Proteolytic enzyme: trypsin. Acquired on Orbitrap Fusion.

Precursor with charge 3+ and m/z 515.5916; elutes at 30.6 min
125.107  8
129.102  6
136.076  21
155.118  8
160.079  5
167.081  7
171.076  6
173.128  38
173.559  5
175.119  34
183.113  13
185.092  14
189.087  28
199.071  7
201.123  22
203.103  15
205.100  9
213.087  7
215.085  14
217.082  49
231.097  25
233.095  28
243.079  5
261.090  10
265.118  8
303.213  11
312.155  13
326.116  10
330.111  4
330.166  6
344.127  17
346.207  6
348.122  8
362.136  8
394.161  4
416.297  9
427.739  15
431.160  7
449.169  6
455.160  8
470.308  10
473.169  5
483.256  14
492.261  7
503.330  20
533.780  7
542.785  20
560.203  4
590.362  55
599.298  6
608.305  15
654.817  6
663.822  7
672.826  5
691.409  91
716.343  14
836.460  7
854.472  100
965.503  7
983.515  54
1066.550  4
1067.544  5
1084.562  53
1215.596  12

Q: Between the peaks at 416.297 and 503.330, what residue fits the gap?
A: The separation is 87.033, consistent with serine (S) at residue mass 87.032.

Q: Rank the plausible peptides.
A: LSEMTEYTSSLKR - 99%

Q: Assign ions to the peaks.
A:
Imm-Y 136.08
int(TS-H2O) 171.08
a2 173.13
y1 175.12
b2-H2O 183.11
int(TS) 189.09
int(SE-H2O) 199.07
b2 201.12
int(TE-CO) 203.10
int(MT-CO) 205.10
int(TE-H2O) 213.09
int(MT-H2O) 215.09
int(SE) 217.08
int(TE) 231.10
int(MT) 233.10
int(EM-H2O) 243.08
int(EM) 261.09
int(YT) 265.12
y2 303.21
b3-H2O 312.16
int(SEM-H2O) 330.11
b3 330.17
int(EMT-H2O) 344.13
y6 2+ 346.21
int(SEM) 348.12
int(EMT) 362.14
int(TEY) 394.16
y3 416.30
y7 2+ 427.74
int(SEMT) 449.17
y8-H2O 2+ 483.26
y8 2+ 492.26
y4 503.33
y9-H2O 2+ 533.78
y9 2+ 542.79
y5 590.36
y10-H2O 2+ 599.30
y10 2+ 608.31
y11-H2O 2+ 663.82
y11 2+ 672.83
y6 691.41
y12 2+ 716.34
y7-H2O 836.46
y7 854.47
y8-H2O 965.50
y8 983.52
y9-H2O 1066.55
y9-NH3 1067.54
y9 1084.56
y10 1215.60

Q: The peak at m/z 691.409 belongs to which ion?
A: The m/z 691.409 peak is y6, meaning the last 6 residues (TSSLKR), charge 1+.

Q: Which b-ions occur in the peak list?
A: b2 and b3.